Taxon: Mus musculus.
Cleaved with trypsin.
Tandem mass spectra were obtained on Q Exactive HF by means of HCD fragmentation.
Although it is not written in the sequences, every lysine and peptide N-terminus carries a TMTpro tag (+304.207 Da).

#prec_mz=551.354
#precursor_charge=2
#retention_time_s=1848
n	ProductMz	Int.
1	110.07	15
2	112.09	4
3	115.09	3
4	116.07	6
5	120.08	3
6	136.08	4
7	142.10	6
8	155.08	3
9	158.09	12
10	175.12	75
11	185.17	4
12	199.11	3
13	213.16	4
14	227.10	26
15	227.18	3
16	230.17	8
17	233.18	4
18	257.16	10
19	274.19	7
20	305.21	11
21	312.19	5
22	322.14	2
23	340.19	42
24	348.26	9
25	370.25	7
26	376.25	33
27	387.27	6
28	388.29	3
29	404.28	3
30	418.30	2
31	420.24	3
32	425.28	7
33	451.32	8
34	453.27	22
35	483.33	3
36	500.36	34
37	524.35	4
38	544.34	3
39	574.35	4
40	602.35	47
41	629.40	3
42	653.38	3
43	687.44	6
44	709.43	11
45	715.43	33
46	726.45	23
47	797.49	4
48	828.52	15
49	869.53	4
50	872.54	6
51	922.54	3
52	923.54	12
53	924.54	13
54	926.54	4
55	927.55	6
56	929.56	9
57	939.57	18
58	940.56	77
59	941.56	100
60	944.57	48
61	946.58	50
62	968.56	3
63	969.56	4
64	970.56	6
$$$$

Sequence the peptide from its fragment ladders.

The precursor appears at m/z 551.354 with charge 2+; its neutral mass is 1100.693 Da.

Beginning at water plus a proton (19.018), read the y ions from the C-terminus:
y1 175.12: +156.10 = R
y2 274.19: +99.07 = V
y3 387.27: +113.08 = L/I
y4 500.36: +113.09 = L/I
y5 629.40: +129.04 = E
y6 726.45: +97.05 = P
Mass difference, last y ion to MH+: 375.25 = A with the terminal +304.21

Stepping through the b ions from the N-terminus, beginning from a proton (1.007):
b1 376.25: +375.24 = A with the terminal +304.21
b3 602.35: +226.10 = possibly E + P (order not shown)
b4 715.43: +113.08 = L/I
b5 828.52: +113.09 = L/I
Spacing between the final b ion and MH+ minus water: 255.17 = possibly R + V (order not shown)

So the match is APEILVR, and its mass works out to 1100.688 Da. The steps do not tell L from I, so the letters chosen there are not shown by the ladders.

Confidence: 99%
Ion assignments: 175.12 is y1 +R | 274.19 is y2 +V | 387.27 is y3 +L | 500.36 is y4 +I | 629.40 is y5 +E | 726.45 is y6 +P | 376.25 is b1 +A | 602.35 is b3 +PE | 715.43 is b4 +I | 828.52 is b5 +L | 158.09 is y1-NH3 | 257.16 is y2-NH3 | 370.25 is y3-NH3 | 483.33 is y4-NH3 | 709.43 is y6-NH3 | 348.26 is a1 | 574.35 is a3 | 687.44 is a4 | 340.19 is int. PEI | 453.27 is int. PEIL | 112.09 is imm R-NH3 | 305.21 is intact tag